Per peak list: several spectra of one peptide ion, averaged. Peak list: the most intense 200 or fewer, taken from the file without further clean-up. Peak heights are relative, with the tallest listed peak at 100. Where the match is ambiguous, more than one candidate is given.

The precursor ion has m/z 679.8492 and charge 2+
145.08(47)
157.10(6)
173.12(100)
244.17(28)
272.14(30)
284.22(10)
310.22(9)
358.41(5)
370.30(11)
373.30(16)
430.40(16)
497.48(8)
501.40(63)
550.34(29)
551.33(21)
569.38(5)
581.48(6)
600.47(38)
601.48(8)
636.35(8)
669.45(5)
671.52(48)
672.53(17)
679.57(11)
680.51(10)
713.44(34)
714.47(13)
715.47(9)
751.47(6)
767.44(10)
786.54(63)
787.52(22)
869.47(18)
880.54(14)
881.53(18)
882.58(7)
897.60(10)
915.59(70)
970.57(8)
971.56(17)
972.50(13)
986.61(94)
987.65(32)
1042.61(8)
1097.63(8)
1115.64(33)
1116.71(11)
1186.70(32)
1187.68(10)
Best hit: TAAEAEDAVAAALR
Estimated probability: 99%
Peak labels: 145.08: a2, 157.10: y1-H2O, 173.12: b2, 244.17: b3, 373.30: b4, 430.40: y4, 501.40: y5, 600.47: y6, 601.48: y6 iso1, 671.52: y7, 672.53: y7 iso1, 786.54: y8, 787.52: y8 iso1, 897.60: y9-H2O, 915.59: y9, 986.61: y10, 987.65: y10 iso1, 1097.63: y11-H2O, 1115.64: y11, 1116.71: y11 iso1, 1186.70: y12, 1187.68: y12 iso1

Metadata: Sample source (organism): Zea mays. The fragments were produced by HCD. MS2 resolution: low (0.5 m/z tolerance).